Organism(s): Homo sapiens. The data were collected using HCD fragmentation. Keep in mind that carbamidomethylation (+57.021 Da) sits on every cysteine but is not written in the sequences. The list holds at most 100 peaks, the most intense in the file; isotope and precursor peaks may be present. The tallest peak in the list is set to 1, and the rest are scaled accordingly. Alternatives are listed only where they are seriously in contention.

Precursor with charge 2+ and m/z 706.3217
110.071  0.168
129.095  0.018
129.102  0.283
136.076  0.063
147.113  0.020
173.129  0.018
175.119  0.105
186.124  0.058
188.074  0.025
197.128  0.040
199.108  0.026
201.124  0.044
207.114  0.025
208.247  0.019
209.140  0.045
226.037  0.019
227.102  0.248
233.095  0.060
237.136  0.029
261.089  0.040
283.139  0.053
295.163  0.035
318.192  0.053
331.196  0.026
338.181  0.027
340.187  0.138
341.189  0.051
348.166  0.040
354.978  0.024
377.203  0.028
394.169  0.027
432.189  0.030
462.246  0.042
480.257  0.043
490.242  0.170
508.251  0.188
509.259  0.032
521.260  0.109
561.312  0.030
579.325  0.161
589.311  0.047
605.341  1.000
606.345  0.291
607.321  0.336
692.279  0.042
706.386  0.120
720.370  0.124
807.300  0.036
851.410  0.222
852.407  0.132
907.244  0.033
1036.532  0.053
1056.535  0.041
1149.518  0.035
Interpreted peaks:
- immonium Y, 136.076
- y1, 175.119
- a2, 233.095
- b2, 261.089
- y2, 338.181
- int DGKM, 432.189
- y5, 605.341
- y5 M+1, 606.345
- b6, 692.279
- y6, 720.370
- b7, 807.300
- y7, 851.410
- y7 M+1, 852.407
- y9, 1036.532
Potential peptides: {"MEDGKMDPVAYR": "confident"}
PTMs: none | Formula: C59H94N16O20S2 | Calculated mass: 1410.6272 Da | Bond coverage: 7 of 11 | Protein's organism: Homo sapiens